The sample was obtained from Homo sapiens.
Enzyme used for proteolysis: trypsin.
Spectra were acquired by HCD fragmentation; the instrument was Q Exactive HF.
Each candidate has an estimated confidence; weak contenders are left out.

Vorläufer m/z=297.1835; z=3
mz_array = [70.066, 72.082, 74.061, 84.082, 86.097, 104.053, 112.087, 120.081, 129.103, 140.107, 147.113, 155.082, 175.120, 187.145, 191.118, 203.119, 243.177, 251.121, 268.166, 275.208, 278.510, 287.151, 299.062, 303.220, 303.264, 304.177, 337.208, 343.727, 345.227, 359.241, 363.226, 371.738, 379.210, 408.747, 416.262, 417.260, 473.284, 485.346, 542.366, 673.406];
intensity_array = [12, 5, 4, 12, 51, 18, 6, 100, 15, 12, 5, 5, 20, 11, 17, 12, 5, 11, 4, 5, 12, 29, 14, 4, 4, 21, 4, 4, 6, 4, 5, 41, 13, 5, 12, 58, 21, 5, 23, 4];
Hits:
1. FRIGGK[Propionyl]R: 90%
Elemental formula: C40H68N14O9
Theoretical neutral mass: 888.5294 Da
Mass error: -0.8 ppm
Intensity explained: 59%
Cleavages seen: 6 of 6
Protein match: Squalene synthase (FDFT1, P37268)
Protein's organism: Homo sapiens
Neutral mass: 888.529 Da
Residues the ladder does not order: none
Peak identities:
120.081: imm. F
417.260: b3
86.097: imm. L/I
371.738: y6²⁺
287.151: b2-NH3
304.177: b2
473.284: y4
175.120: y1
416.262: y3
112.087: imm. R-NH3
363.226: y6-NH3²⁺
359.241: y2